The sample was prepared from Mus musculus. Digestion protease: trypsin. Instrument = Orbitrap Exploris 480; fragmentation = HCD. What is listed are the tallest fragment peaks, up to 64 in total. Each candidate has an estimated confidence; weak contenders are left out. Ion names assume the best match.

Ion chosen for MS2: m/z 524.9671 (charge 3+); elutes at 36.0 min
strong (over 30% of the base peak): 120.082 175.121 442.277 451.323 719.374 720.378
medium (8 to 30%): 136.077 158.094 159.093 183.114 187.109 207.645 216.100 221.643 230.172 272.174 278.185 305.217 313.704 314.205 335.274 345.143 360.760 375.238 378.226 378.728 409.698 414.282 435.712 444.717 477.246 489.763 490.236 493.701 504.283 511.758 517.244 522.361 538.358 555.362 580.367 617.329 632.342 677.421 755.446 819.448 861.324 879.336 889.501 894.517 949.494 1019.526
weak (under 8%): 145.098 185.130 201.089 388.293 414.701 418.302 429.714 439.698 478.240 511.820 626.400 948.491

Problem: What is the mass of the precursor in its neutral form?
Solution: Take the m/z, subtract 1.00728, multiply what remains by 3, and you get 1571.879 Da.

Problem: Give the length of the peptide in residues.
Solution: 11 residues.

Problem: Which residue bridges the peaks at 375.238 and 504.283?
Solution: The spacing of 129.045 matches glutamate (E), whose residue mass is 129.043.

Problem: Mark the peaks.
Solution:
175.121: y1 +R
375.238: y3 +VT
504.283: y4 +E
632.342: y5 +Q
719.374: y6 +S
442.277: b1 +[+304.2071]-H
221.643: b1^2+
555.362: b2 +I
278.185: b2^2+
626.400: b3 +A
313.704: b3^2+
755.446: b4 +E
378.226: b4^2+
158.094: y1-NH3
414.282: a1
345.143: int. SQE
305.217: cleaved tag

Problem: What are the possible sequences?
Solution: [+304.2071]-HIAEVSQEVTR
Probability: 99%

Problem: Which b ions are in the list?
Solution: b1, b2, b3 and b4.